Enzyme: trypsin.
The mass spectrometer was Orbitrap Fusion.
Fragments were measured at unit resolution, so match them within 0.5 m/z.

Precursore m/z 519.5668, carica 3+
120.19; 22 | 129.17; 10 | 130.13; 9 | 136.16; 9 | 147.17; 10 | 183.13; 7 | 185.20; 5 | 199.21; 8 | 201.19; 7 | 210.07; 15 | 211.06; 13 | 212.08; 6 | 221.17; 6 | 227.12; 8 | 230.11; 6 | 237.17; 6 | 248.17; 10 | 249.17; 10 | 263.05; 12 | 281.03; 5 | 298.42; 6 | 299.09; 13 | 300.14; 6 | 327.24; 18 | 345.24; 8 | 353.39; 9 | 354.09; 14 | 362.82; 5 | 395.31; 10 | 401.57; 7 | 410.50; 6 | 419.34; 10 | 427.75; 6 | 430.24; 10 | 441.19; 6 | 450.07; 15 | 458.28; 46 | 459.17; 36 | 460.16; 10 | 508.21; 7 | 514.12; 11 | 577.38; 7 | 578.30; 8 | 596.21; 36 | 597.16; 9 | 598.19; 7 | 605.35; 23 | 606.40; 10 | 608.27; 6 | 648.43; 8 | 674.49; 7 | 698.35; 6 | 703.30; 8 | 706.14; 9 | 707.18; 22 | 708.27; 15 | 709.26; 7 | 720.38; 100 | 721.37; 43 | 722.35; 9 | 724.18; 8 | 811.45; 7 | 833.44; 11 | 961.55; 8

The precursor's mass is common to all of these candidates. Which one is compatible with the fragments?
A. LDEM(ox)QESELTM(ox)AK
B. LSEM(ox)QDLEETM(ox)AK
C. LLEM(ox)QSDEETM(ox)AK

The answer is LSEM(ox)QDLEETM(ox)AK, option B.

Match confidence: 99%
What each peak is: 720.38 (b6), 721.37 (b6 iso1), 605.35 (b5), 833.44 (b7), 606.40 (b5 iso1), 419.34 (y7++), 129.17 (y1-H2O), 147.17 (y1), 706.14 (b12++), 578.30 (y5-NH3), 703.30 (b6-NH3), 298.42 (y5++), 362.82 (y6++)